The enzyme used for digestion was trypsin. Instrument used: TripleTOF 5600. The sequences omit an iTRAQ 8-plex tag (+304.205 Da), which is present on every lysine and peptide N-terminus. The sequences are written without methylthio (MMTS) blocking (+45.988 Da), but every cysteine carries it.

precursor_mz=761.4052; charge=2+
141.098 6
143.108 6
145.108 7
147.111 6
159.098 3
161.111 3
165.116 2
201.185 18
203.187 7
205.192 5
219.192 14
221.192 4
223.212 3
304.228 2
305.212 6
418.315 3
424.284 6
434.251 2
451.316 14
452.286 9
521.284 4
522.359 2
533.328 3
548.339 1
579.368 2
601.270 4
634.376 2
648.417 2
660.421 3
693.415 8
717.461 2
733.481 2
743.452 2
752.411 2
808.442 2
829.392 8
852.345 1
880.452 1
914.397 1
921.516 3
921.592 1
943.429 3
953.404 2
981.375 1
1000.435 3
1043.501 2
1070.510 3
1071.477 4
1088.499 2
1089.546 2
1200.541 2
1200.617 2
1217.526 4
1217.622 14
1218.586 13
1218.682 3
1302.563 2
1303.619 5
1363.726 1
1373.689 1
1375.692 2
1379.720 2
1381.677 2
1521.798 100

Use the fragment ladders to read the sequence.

Neutral precursor mass: 1520.796 Da, from m/z 761.4052 at charge 2+.

The y-ion series, read from the C-terminus, with a start of 19.018 (water plus a proton):
y1 451.316: +432.298 = K(+304.21)
y2 522.359: +71.043 = A
y3 579.368: +57.009 = G
y4 693.415: +114.047 = N
y5 808.442: +115.027 = D
y6 921.516: +113.074 = L/I
y7 1070.510: +148.994 = C(+45.99)
Remainder from the last y ion to MH+: 451.29 = F with the terminal +304.21

Beginning at a proton (1.007), read the b ions from the N-terminus:
b1 452.286: +451.279 = F with the terminal +304.21
b2 601.270: +148.984 = C(+45.99)
b4 829.392: +228.122 = possibly D + L/I, or E + V
b5 943.429: +114.037 = N
b6 1000.435: +57.006 = G
b7 1071.477: +71.042 = A
Subtract the last b ion from the whole peptide (MH+, less water): 432.32 = K(+304.21)

The sequence assigned to this spectrum is FCLDNGAK, and its computed mass is 1520.794 Da. These steps cannot tell L from I.

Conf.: 0.99
Labelled peaks: [(451.316, "y1"), (522.359, "y2"), (579.368, "y3"), (693.415, "y4"), (808.442, "y5"), (921.516, "y6"), (1070.510, "y7"), (452.286, "b1"), (601.270, "b2"), (829.392, "b4"), (943.429, "b5"), (1000.435, "b6"), (1071.477, "b7"), (424.284, "a1"), (752.411, "p-H2O 2+"), (1521.798, "p"), (305.212, "tag ion")]